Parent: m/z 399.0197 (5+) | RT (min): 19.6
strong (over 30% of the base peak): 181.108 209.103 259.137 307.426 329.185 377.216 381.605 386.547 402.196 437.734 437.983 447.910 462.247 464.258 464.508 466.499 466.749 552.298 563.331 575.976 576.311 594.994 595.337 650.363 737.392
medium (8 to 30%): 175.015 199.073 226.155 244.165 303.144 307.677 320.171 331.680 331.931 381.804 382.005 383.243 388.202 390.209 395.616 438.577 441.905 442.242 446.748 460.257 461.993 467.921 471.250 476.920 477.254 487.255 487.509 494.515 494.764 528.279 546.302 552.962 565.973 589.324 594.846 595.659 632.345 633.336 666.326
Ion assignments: 386.547 -> b10+++, 594.994 -> y15+++, 209.103 -> b2, 563.331 -> y4, 650.363 -> y5, 402.196 -> b7++, 181.108 -> a2, 737.392 -> y6, 447.910 -> b12+++, 244.165 -> y2, 546.302 -> y4-NH3, 383.243 -> y3-NH3, 477.254 -> b13+++ 13C, 594.846 -> y10++, 395.616 -> p-NH3^5, 226.155 -> y2-H2O, 476.920 -> b13+++, 632.345 -> y5-H2O, 633.336 -> y5-NH3, 666.326 -> b6
Peptide: HASER[Dimethyl]GHLR[Dimethyl]GPSSYRPK (moderate)
Observed mass: 1990.062 Da

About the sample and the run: The sample comes from Homo sapiens. Peptides were generated by digestion with trypsin. Fragmentation method: HCD.